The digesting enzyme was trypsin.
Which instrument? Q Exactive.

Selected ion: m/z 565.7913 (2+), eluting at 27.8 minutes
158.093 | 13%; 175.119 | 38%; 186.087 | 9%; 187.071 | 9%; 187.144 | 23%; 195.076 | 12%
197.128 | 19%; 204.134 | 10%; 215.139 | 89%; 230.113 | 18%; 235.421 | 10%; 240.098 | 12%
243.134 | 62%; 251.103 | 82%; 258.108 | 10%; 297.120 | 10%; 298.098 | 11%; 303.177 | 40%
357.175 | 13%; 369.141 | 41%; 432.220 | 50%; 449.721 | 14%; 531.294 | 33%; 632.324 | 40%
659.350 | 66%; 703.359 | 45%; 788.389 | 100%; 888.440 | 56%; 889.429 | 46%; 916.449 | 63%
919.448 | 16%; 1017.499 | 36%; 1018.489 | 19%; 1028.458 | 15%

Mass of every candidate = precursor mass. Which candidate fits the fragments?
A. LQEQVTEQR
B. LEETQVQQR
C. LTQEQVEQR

LTQEQVEQR, listed as C.

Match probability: 99%
Peak annotations: y1-NH3 at 158.093, y1 at 175.119, a2 at 187.144, b2-H2O at 197.128, b2 at 215.139, internal-TQ at 230.113, internal-QE-H2O at 240.098, internal-QE at 258.108, y2 at 303.177, internal-EQV at 357.175, y3 at 432.220, y7-H2O^2 at 449.721, y4 at 531.294, y5 at 659.350, y6 at 788.389, y7 at 916.449, y8 at 1017.499